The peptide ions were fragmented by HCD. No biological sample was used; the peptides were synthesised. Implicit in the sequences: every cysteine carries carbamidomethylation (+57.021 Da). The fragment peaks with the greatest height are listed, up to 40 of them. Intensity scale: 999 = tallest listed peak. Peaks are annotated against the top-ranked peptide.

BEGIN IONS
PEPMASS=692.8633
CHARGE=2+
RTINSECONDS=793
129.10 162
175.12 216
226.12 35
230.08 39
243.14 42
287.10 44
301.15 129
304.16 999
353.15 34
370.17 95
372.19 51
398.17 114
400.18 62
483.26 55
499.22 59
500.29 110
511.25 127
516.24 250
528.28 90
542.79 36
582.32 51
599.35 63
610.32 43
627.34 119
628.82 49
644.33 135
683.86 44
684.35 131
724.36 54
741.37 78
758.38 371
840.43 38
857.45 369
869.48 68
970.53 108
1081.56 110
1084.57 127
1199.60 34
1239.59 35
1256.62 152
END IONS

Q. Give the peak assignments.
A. 175.12 (y_1 +R); 304.16 (y_2 +E); 516.24 (y_4 +PD); 644.33 (y_5 +K); 758.38 (y_6 +N); 857.45 (y_7 +V); 970.53 (y_8 +L); 1084.57 (y_9 +N); 542.79 (y_9++); 1199.60 (y_10 +D); 1256.62 (y_11 +G); 628.82 (y_11++); 301.15 (b_3 +KGD); 528.28 (b_5 +NL); 627.34 (b_6 +V); 869.48 (b_8 +NK); 1081.56 (b_10 +PD); 499.22 (y_4-NH3); 1239.59 (y_11-NH3); 398.17 (b_4-NH3); 511.25 (b_5-NH3); 610.32 (b_6-NH3); 724.36 (b_7-NH3); 599.35 (a_6); 683.86 (parent-H2O++); 684.35 (parent-NH3++); 230.08 (int DN); 243.14 (int NK); 287.10 (int GDN); 400.18 (int GDNL)

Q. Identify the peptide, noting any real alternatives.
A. KGDNLVNKPDER
Probability correct: 99%
Other contenders: none

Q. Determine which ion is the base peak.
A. The peak at m/z 304.16 is assigned to y_2, which represents the last 2 residues (ER), charge 1+.

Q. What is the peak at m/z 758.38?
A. The ion observed at m/z 758.38 is y_6. It represents the last 6 residues (NKPDER), charge 1+.